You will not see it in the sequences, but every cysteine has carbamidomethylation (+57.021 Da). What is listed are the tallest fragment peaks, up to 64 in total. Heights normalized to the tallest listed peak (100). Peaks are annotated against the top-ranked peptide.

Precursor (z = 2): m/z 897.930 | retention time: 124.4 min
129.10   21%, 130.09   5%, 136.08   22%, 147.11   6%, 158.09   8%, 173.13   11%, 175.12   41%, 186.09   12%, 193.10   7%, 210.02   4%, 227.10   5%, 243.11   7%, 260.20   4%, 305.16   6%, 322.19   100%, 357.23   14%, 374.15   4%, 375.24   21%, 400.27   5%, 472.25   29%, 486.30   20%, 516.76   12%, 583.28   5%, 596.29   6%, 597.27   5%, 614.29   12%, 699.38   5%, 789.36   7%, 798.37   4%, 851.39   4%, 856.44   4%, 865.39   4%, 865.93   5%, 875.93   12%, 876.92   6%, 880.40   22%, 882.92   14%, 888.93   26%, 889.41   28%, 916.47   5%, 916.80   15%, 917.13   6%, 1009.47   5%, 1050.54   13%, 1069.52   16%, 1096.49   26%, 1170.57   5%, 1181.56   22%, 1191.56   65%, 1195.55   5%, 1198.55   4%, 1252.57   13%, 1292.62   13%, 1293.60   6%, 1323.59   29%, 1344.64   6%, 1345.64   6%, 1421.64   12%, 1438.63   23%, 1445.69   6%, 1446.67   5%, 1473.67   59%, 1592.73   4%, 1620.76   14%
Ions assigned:
| m/z | ion |
|---|---|
| 175.12 | y1 +R |
| 322.19 | y2 +F |
| 614.29 | y4 +YE |
| 1096.49 | y8 |
| 1195.55 | y9 +V |
| 1252.57 | y10 +G |
| 1323.59 | y11 +A |
| 1438.63 | y12 +D |
| 357.23 | b3 +SLR |
| 472.25 | b4 +D |
| 699.38 | b7 +AGV |
| 1050.54 | b10 +STY |
| 1181.56 | b11 +M |
| 1344.64 | b12 +Y |
| 1473.67 | b13 +E |
| 1620.76 | b14 +F |
| 158.09 | y1-NH3 |
| 305.16 | y2-NH3 |
| 596.29 | y4-H2O |
| 597.27 | y4-NH3 |
| 789.36 | y13-NH3^2 |
| 583.28 | b6-NH3 |
| 516.76 | b10-H2O^2 |
| 173.13 | a2 |
| 888.93 | precursor-H2O^2 |
| 889.41 | precursor-NH3^2 |
| 136.08 | Imm-Y |
| 1345.64 | b12 13C |
Putative peptide: SLRDAGVSTYMYEFR - 0.99
Molecular formula: C79H119N21O25S
Calculated monoisotopic mass: 1793.8407 Da
Explained intensity: 60%
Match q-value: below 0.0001
Neutral mass: 1793.845 Da
Order not shown by the fragments: S1-R3, S8-Y10

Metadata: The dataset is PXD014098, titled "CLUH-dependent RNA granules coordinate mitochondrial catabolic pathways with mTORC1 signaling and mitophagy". This sample is of Mus musculus origin. Conditions of this sample: material: primary hepatocytes; genotype: liver-specific Cluh knockout. Protease for the digest: trypsin. Acquisition details: instrument Q Exactive, fragmentation HCD.